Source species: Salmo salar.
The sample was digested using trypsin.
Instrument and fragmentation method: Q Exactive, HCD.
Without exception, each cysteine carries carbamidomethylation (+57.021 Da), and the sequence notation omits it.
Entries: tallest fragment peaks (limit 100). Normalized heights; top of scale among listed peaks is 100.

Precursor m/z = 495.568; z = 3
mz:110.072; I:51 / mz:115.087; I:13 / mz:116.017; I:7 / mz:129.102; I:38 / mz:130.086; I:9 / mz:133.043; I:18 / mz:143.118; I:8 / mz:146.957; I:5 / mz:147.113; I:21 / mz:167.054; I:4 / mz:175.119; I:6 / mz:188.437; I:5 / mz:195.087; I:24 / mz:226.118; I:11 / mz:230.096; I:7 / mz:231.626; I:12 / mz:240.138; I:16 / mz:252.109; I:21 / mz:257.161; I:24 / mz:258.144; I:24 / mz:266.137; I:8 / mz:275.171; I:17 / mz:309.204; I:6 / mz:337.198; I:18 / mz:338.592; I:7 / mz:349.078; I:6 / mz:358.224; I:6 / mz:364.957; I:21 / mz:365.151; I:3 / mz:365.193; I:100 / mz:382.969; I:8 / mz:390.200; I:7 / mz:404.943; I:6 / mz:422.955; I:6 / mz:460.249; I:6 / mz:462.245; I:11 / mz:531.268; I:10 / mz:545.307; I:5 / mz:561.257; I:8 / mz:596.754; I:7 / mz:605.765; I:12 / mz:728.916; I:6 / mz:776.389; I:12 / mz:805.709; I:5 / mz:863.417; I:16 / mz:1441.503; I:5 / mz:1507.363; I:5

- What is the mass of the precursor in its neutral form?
  1483.682 Da; that is (m/z − 1.00728) times 3.

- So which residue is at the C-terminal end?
  K, lysine.

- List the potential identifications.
  HGGLPCSGSNKDQK
Conf.: 0.99

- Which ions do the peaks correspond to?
  immonium H = 110.07, y1-18 = 129.10, y1-17 = 130.09, immonium C(cam) = 133.04, y1 = 147.11, b2 = 195.09, b5^2 = 231.63, b3 = 252.11, y2-18 = 257.16, y2-17 = 258.14, y2 = 275.17, a4 = 337.20, b4 = 365.19, y3 = 390.20, b5 = 462.25, b12^2 = 605.77, y7 = 776.39, y8 = 863.42

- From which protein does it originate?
  Properdin-like (LOC106572045, A0A1S3MDI6), residues 285 to 298.